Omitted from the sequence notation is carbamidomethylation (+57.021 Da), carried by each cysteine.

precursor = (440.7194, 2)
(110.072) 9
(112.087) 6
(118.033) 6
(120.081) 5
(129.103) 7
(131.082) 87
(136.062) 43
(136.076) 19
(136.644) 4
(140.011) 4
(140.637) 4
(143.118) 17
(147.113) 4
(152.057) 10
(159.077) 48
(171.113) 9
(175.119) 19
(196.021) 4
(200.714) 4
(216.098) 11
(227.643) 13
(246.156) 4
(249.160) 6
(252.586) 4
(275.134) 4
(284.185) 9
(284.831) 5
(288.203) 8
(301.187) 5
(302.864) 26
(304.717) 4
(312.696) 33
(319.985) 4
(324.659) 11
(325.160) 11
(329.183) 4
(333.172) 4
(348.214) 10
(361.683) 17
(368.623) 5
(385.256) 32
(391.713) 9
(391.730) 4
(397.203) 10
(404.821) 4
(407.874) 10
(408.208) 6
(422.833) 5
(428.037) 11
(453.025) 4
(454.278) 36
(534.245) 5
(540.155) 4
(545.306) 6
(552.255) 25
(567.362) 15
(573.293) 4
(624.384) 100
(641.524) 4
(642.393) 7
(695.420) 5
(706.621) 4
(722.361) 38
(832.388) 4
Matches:
#1 SAGLS[Phospho]PIR (near certain, 99%)
PTMs: phosphorylation on S5 | Elemental formula: C34H62N11O14P | Calculated monoisotopic mass: 879.4215 Da | Precursor mass error: +3.1 ppm | Cleavages seen: 7 of 7 | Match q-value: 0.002 | Cleavage: one end was not made by the enzyme
Labelled peaks: 175.119 = y1 | 288.203 = y2 | 385.256 = y3 | 552.255 = y4 | 333.172 = y5^2 | 722.361 = y6 | 361.683 = y6^2 | 397.203 = y7^2 | 159.077 = b2 | 216.098 = b3 | 329.183 = b4 | 454.278 = y4-H3PO4 | 534.245 = y4-H2O | 227.643 = y4-H3PO4^2 | 567.362 = y5-H3PO4 | 284.185 = y5-H3PO4^2 | 324.659 = y5-NH3^2 | 624.384 = y6-H3PO4 | 312.696 = y6-H3PO4^2 | 695.420 = y7-H3PO4 | 348.214 = y7-H3PO4^2 | 131.082 = a2 | 301.187 = a4 | 391.730 = prec-H3PO4^2 | 143.118 = GL-CO internal | 171.113 = GL internal | 112.087 = R-NH3 immonium

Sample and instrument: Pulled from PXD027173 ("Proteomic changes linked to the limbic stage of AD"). The biological source of the sample is Homo sapiens. Digestion was done with trypsin. Tandem mass spectra were obtained on Q Exactive HF by means of HCD fragmentation.